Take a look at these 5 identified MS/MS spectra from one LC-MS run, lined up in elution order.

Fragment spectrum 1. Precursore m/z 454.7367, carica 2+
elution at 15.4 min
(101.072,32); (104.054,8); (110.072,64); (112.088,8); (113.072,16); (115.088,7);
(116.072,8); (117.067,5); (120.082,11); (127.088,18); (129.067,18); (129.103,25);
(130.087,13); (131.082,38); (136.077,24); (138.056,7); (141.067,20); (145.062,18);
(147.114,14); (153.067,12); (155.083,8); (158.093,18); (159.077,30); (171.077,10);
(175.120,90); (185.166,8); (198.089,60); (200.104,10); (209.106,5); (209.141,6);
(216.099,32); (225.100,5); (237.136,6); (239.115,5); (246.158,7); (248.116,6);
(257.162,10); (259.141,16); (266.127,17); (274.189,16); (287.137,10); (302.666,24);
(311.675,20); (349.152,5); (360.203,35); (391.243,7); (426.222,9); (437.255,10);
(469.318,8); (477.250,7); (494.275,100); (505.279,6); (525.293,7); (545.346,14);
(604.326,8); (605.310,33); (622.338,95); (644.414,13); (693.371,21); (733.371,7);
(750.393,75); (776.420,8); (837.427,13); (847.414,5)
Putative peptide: ASGAQGYVR
Confidence: firm
Organism: Homo sapiens
Labelled peaks:
* 494.275 = y4
* 622.338 = y5
* 175.120 = y1
* 750.393 = y7
* 198.089 = b3-H2O
* 131.082 = a2
* 605.310 = y5-NH3
* 216.099 = b3
* 101.072 = imm Q
* 159.077 = b2
* 136.077 = imm Y
* 693.371 = y6
* 141.067 = b2-H2O
* 145.062 = internal SG
* 158.093 = y1-NH3
* 129.067 = internal GA
* 274.189 = y2
* 259.141 = a4
* 837.427 = y8
* 437.255 = y3
* 257.162 = y2-NH3
* 287.137 = b4
* 200.104 = internal AQ
* 112.088 = imm R-NH3
* 477.250 = y4-NH3
* 733.371 = y7-NH3
* 349.152 = internal QGY
* 117.067 = internal SG-CO

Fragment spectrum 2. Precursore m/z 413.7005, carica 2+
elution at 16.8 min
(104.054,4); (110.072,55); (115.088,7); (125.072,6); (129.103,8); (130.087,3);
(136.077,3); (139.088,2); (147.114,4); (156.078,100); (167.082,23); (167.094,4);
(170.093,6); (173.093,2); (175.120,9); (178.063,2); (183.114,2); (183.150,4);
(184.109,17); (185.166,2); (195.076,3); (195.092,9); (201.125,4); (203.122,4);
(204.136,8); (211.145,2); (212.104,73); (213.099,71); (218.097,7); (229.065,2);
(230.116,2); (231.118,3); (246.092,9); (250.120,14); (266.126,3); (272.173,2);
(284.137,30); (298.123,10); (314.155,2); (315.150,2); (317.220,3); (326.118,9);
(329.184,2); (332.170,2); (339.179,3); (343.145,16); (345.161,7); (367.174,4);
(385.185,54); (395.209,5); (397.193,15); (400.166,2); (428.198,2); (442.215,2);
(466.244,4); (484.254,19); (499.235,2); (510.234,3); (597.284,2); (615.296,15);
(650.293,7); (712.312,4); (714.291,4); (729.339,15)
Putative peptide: PNMVTAGH
Confidence: firm
Organism: Homo sapiens
Labelled peaks:
* 156.078 = y1
* 212.104 = b2
* 213.099 = y2
* 110.072 = imm H
* 385.185 = y4
* 284.137 = y3
* 484.254 = y5
* 184.109 = a2
* 343.145 = b3
* 615.296 = y6
* 729.339 = y7
* 246.092 = internal NM
* 326.118 = b3-NH3
* 345.161 = internal NMV
* 218.097 = internal NM-CO
* 367.174 = y4-H2O
* 466.244 = y5-H2O
* 712.312 = y7-NH3
* 203.122 = internal MV-CO
* 201.125 = internal VT
* 104.054 = imm M
* 195.076 = b2-NH3
* 231.118 = internal MV
* 266.126 = y3-H2O
* 597.284 = y6-H2O
* 442.215 = b4
* 315.150 = a3
* 230.116 = internal TAG
* 183.114 = internal VT-H2O
* 173.093 = internal TA
* 329.184 = internal VTAG

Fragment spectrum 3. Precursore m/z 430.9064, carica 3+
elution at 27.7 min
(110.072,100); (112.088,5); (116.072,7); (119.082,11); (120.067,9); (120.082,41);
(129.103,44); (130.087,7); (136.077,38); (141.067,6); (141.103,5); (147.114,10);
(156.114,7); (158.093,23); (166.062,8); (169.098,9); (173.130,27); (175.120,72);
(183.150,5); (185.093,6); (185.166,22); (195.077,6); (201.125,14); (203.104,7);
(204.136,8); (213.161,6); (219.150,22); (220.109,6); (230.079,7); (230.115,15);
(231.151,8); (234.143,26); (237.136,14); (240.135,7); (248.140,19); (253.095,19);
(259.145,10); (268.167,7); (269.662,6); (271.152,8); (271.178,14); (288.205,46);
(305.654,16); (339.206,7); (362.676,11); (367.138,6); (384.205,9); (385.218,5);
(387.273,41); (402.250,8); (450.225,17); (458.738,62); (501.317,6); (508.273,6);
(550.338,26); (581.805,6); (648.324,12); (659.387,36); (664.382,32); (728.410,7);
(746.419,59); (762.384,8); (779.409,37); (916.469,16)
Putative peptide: KFVHDNYVIR
Confidence: firm
Organism: Homo sapiens
Labelled peaks:
* 110.072 = imm H
* 175.120 = y1
* 458.738 = y7(2+)
* 288.205 = y2
* 387.273 = y3
* 120.082 = imm F
* 136.077 = imm Y
* 779.409 = y6
* 664.382 = y5
* 550.338 = y4
* 158.093 = y1-NH3
* 185.166 = internal VI-CO
* 253.095 = internal HD
* 248.140 = b4-NH3(2+)
* 450.225 = y7-NH3(2+)
* 916.469 = y7
* 305.654 = b5-NH3(2+)
* 237.136 = internal VH
* 271.178 = y2-NH3
* 362.676 = b6-NH3(2+)
* 259.145 = b2-NH3
* 384.205 = internal FVH
* 762.384 = y6-NH3
* 230.079 = internal DN
* 508.273 = y8(2+)
* 581.805 = y9(2+)
* 213.161 = internal VI
* 367.138 = internal HDN
* 112.088 = imm R-NH3
Apparently also in the isolation window: ISGTVNIR (2+, m/z 430.26): b2 201.125, y3 402.250, y4 501.317, y6 659.387, y7 746.419

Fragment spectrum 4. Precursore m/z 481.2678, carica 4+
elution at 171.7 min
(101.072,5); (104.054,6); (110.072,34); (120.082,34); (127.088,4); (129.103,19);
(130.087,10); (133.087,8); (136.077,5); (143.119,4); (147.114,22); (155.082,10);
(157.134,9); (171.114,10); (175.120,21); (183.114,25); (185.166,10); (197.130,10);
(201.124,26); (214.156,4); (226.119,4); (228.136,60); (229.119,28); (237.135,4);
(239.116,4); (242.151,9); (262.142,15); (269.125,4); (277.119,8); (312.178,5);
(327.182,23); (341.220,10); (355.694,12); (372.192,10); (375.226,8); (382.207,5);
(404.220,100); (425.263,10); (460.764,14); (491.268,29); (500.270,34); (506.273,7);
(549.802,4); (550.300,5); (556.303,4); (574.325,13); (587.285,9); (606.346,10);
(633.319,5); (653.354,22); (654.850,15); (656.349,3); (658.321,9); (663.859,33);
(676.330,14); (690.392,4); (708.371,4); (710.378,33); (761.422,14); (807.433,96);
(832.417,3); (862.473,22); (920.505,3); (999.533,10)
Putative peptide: [Acetyl]-QRRLDLVHTAALMLDK
Confidence: good
Organism: Homo sapiens
Labelled peaks:
* 110.072 = imm H
* 500.270 = y9(2+)
* 663.859 = y12(2+)
* 491.268 = y9-H2O(2+)
* 229.119 = internal LD
* 201.124 = internal LD-CO
* 327.182 = b2
* 147.114 = y1
* 862.473 = y8
* 129.103 = y1-H2O
* 262.142 = y2
* 654.850 = y12-H2O(2+)
* 761.422 = y7
* 999.533 = y9
* 130.087 = y1-NH3
* 606.346 = y11(2+)
* 375.226 = y3
* 104.054 = imm M
* 101.072 = imm Q
* 550.300 = y10(2+)+i
* 237.135 = internal VH
* 690.392 = y6
* 549.802 = y10(2+)
* 239.116 = internal HT
Apparently also in the isolation window: QLFESAVGAVLPGPMLHR (4+, m/z 481.26): y1 175.120, b2 242.151, y2 312.178, y3 425.263, y4 556.303, y5 653.354, b6 676.330, y6 710.378, y7 807.433, b8 832.417

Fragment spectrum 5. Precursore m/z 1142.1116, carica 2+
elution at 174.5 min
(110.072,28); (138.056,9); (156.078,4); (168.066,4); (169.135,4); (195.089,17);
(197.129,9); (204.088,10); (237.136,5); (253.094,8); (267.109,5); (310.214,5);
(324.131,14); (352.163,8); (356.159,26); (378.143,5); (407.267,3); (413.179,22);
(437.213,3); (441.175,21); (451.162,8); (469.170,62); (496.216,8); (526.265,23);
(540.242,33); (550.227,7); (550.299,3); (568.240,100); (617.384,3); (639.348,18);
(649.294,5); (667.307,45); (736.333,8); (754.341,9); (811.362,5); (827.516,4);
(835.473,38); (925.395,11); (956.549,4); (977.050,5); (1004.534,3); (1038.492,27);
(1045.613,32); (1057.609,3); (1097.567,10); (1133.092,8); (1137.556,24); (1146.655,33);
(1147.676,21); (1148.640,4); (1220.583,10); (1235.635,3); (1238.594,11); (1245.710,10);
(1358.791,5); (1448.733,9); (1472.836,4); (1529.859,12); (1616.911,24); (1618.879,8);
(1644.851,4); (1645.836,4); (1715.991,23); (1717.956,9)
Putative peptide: TDDHVVSGNLVTPLPVILGHEA
Confidence: firm
Organism: Homo sapiens
Labelled peaks:
* 568.240 = b5
* 469.170 = b4
* 667.307 = b6
* 835.473 = y8
* 1146.655 = y11
* 540.242 = a5
* 1045.613 = y10
* 110.072 = imm H
* 1038.492 = b10
* 356.159 = y3
* 1137.556 = b11
* 1616.911 = y16
* 526.265 = y5
* 1715.991 = y17
* 413.179 = y4
* 441.175 = a4
* 639.348 = y6
* 195.089 = internal GH
* 324.131 = internal GHE
* 1529.859 = y15
* 925.395 = b9
* 1238.594 = b12
* 1220.583 = b12-H2O
* 1097.567 = b21(2+)
* 1245.710 = y12
* 1448.733 = b14
* 754.341 = b7
* 197.129 = internal PV
* 1133.092 = precursor-H2O(2+)
* 736.333 = b7-H2O
* 253.094 = internal DH
* 352.163 = internal DHV
* 451.162 = b4-H2O
* 550.227 = b5-H2O
* 310.214 = internal LPV
* 649.294 = b6-H2O
* 1358.791 = y13
* 267.109 = internal HE
* 237.136 = internal HV
* 811.362 = b8
* 1472.836 = y14
* 169.135 = internal PV-CO
* 1644.851 = b16
* 407.267 = internal PLPV
* 437.213 = internal LGHE
* 617.384 = internal PVILGH

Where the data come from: Organism: Homo sapiens. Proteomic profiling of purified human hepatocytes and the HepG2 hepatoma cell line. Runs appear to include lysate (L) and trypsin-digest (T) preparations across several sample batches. Sample details: method: Q Exactive, LC-MS/MS. The fragmentation method was HCD.